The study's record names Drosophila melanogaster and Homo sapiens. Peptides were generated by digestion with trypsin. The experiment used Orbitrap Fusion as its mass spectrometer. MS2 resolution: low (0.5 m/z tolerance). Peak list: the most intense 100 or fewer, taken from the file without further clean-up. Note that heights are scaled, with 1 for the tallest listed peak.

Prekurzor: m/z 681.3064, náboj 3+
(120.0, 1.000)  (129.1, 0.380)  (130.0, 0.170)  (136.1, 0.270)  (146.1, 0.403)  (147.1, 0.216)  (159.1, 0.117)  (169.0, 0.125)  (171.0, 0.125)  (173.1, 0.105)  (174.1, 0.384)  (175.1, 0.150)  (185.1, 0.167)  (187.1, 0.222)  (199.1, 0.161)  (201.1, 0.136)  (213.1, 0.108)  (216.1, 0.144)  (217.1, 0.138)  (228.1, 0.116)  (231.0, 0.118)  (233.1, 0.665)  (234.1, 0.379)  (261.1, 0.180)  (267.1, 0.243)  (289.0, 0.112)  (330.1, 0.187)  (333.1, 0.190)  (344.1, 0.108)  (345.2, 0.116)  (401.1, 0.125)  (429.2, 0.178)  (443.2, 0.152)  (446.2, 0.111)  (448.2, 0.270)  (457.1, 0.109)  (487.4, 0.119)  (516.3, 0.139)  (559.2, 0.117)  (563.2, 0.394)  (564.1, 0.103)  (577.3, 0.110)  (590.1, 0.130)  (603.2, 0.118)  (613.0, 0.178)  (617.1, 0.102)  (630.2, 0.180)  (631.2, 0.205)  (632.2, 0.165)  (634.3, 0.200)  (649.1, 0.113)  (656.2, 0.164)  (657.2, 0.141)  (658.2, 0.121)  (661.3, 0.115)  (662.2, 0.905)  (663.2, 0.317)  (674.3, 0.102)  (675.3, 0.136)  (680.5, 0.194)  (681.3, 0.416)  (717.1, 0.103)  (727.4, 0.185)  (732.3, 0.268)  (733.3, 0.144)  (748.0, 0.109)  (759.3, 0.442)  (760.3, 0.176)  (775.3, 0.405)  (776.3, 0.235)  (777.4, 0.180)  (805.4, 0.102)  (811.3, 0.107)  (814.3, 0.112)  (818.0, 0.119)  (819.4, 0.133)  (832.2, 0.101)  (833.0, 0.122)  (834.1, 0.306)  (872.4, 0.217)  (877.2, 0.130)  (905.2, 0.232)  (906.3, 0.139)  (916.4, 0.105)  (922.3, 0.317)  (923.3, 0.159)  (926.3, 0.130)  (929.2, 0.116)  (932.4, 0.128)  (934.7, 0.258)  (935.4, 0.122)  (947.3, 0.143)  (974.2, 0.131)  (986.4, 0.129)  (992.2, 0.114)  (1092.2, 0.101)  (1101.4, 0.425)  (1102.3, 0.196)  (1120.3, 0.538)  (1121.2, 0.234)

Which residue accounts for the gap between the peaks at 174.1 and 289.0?
Peak-to-peak difference 114.9; matches aspartate (D), residue mass 115.0.

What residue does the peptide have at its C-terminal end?
K, that is, lysine.

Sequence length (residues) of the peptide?
17 residues.

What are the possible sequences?
(+42.01)-MDDSREESQFIVDDVSK
Confidence in the match: 99%

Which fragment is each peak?
234.1 -> y2, 333.1 -> y3, 448.2 -> y4, 563.2 -> y5, 662.2 -> y6, 775.3 -> y7, 922.3 -> y8, 174.1 -> b1, 289.0 -> b2, 905.2 -> b7, 992.2 -> b8, 1120.3 -> b9, 129.1 -> y1-H2O, 146.1 -> a1, 877.2 -> y15^2 or a7, 120.0 -> F immonium, 564.1 -> y5 iso1, 663.2 -> y6 iso1, 906.3 -> b7 iso1, 923.3 -> y8 iso1, 1121.2 -> b9 iso1

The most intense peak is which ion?
The ion F immonium accounts for m/z 120.0: the immonium ion of phenylalanine.

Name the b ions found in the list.
b1, b2, b7, b8 and b9.

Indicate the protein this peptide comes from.
Dynein light chain Tctex-type (Dlc90F, Q94524, Drosophila melanogaster), residues 1 to 17.

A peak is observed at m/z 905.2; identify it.
Identity of m/z 905.2: b7 - the first 7 residues (MDDSREE), charge 1+.